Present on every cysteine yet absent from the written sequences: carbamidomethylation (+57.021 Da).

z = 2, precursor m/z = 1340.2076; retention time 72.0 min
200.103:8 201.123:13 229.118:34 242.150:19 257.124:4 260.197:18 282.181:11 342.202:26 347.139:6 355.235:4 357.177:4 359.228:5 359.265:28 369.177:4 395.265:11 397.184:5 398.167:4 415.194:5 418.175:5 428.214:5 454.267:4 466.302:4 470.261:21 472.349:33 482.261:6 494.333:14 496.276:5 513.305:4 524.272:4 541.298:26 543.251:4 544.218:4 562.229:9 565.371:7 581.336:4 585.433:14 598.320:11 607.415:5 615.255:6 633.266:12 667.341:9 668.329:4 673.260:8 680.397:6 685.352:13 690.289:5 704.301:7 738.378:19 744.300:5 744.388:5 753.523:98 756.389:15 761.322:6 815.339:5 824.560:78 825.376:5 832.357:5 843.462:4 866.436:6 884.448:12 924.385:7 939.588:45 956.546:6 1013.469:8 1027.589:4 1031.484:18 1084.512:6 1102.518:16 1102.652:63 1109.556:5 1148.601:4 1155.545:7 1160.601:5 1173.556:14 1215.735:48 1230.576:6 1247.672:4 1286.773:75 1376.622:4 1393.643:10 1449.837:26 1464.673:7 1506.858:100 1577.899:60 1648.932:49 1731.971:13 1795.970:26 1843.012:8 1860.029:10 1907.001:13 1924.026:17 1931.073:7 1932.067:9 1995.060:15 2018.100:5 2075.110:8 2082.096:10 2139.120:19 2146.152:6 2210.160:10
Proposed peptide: DLLQAGSAQM[+15.9949]AAGYALYDAPALLVLK (99%)
PTMs: oxidation on M10
Theoretical neutral mass: 2678.3989 Da
Precursor mass error: +0.6 ppm
Share of listed intensity explained: 87%
Bond coverage: 22 of 25
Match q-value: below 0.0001
Neutral mass: 2678.401 Da
Stretches of unproven order: D1-L2, P20-A21, L25-K26
Assigned peaks: 200.103 = internal-QA, 201.123 = a2, 229.118 = b2, 242.150 = internal-LQ, 257.124 = internal-QAG, 260.197 = y2, 282.181 = internal-PAL, 342.202 = b3, 347.139 = internal-AQM[+15.9949], 355.235 = internal-LLQ, 359.265 = y3, 395.265 = internal-PALL, 418.175 = internal-AQM[+15.9949]A, 470.261 = b4, 472.349 = y4, 494.333 = internal-PALLV, 513.305 = a5, 524.272 = b5-NH3, 541.298 = b5, 585.433 = y5, 598.320 = b6, 607.415 = internal-PALLVL, 667.341 = b7-H2O, 668.329 = b7-NH3, 685.352 = b7, 738.378 = b8-H2O, 753.523 = y7, 756.389 = b8, 824.560 = y8, 866.436 = b9-H2O, 884.448 = b9, 939.588 = y9, 1013.469 = b10-H2O, 1031.484 = b10, 1084.512 = b11-H2O, 1102.518 = b11, 1102.652 = y10, 1109.556 = b12-CH4SO, 1155.545 = b12-H2O, 1160.601 = y23-H2O²⁺, 1173.556 = b12, 1215.735 = y11, 1230.576 = b13, 1286.773 = y12, 1376.622 = b14-NH3, 1393.643 = b14, 1449.837 = y13, 1464.673 = b15, 1506.858 = y14, 1577.899 = y15, 1648.932 = y16, 1731.971 = y17-CH4SO, 1795.970 = y17, 1860.029 = y18-CH4SO, 1907.001 = y18-NH3, 1924.026 = y18, 1931.073 = y19-CH4SO, 1932.067 = y19-CH4SO iso1, 1995.060 = y19, 2018.100 = y20-CH4SO, 2075.110 = y21-CH4SO, 2082.096 = y20, 2139.120 = y21, 2146.152 = y22-CH4SO, 2210.160 = y22

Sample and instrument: The sample comes from Cupriavidus necator H16. Sample details: strain: H16 (DSM 428); genome: GCA_000009285.2; material: whole cells; setting: chemostat steady state; medium: minimal medium, ammonium limitation (fructose carbon source); dilution rate: 0.25 per hour. Digested with trypsin. These are HCD spectra acquired on Q Exactive HF.